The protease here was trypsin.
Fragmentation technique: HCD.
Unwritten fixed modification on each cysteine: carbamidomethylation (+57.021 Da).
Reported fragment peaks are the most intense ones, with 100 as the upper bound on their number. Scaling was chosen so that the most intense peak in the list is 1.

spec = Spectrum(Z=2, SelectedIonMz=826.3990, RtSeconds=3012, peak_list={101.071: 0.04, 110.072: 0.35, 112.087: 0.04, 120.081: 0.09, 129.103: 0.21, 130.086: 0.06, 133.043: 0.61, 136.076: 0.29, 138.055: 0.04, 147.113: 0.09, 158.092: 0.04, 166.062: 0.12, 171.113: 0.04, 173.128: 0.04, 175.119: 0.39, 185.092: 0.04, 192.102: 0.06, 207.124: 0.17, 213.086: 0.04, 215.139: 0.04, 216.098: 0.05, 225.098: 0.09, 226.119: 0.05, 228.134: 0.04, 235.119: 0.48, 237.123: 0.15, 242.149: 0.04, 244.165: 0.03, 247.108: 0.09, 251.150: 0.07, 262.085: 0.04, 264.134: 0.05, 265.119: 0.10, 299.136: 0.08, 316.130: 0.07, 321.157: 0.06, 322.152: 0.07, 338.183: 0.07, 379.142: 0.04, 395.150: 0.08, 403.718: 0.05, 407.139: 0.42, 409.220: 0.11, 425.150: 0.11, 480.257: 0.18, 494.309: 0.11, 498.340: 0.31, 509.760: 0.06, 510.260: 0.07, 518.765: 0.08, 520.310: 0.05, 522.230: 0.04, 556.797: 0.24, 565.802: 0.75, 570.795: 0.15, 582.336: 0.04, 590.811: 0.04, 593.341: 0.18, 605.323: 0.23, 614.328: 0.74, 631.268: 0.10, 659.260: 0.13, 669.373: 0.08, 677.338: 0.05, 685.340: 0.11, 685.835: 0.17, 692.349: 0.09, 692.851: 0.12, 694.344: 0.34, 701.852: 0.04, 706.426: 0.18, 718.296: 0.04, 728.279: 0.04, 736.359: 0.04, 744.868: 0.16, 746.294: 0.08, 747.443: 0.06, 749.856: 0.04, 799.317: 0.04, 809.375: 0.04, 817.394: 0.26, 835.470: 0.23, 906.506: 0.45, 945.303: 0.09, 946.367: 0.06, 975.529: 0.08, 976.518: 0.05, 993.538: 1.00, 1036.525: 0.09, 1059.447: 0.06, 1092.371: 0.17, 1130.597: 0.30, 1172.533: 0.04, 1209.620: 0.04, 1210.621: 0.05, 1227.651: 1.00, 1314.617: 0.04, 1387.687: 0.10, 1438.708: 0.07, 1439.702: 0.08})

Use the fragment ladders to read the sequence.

A precursor at m/z 826.3990 with charge 2+ means a neutral mass of 1650.783 Da.

y ions in order from the C-terminus, measured from water plus a proton (19.018):
y1 175.119: +156.101 = R
y2 338.183: +163.064 = Y
y3 409.220: +71.037 = A
y4 480.257: +71.037 = A
y5 593.341: +113.084 = L/I
y6 706.426: +113.085 = L/I
y7 835.470: +129.044 = E
y8 906.506: +71.036 = A
y9 993.538: +87.032 = S
y10 1130.597: +137.059 = H
y11 1227.651: +97.054 = P
y12 1387.687: +160.036 = C(+57.02)
Last y ion to MH+: 264.10 = tentatively T + Y, order unknown

For the b series, read from the N-terminus and start from a proton (1.007):
b2 265.119: +264.112 = tentatively T + Y, order unknown
b3 425.150: +160.031 = C(+57.02)
b5 659.260: +234.110 = tentatively A + Y, or F + S, or H + P, order unknown
b6 746.294: +87.034 = S
b8 946.367: +200.073 = tentatively A + E, order unknown
b10 1172.533: +226.166 = perhaps L/I + L/I
b12 1314.617: +142.084 = perhaps A + A
From the last b ion up to MH+ less water: 319.16 = tentatively R + Y, order unknown

Putting the steps together: <264.112>CPHSAELLAAYR. This is not a full sequence. L is written for L/I.

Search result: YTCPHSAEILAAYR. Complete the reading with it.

- YT: calculated 264.111, observed 264.112
Peptide mass: 1650.782 Da (calculated).

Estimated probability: 0.99
Matched peaks:
110.072 Imm-H
112.087 Imm-R-17
133.043 Imm-C(cam)
136.076 Imm-Y
158.092 y1-17
175.119 y1
207.124 internal-PH-28
225.098 internal-HS
235.119 internal-PH
237.123 a2
247.108 b2-18
262.085 internal-TC
265.119 b2
321.157 y2-17
322.152 internal-PHS
338.183 y2
395.150 internal-CPH
407.139 b3-18
409.220 y3
425.150 b3
480.257 y4
522.230 internal-PHSAE
556.797 y10-18^2
565.802 y10^2
593.341 y5
605.323 y11-18^2
614.328 y11^2
631.268 a5
659.260 b5
685.340 y12-18^2
685.835 y12-17^2
694.344 y12^2
706.426 y6
718.296 a6
728.279 b6-18
736.359 y13-17^2
744.868 y13^2
746.294 b6
799.317 b7-18
817.394 prec-18^2
835.470 y7
906.506 y8
946.367 b8
975.529 y9-18
976.518 y9-17
993.538 y9
1130.597 y10
1172.533 b10
1210.621 y11-17
1227.651 y11
1314.617 b12
1387.687 y12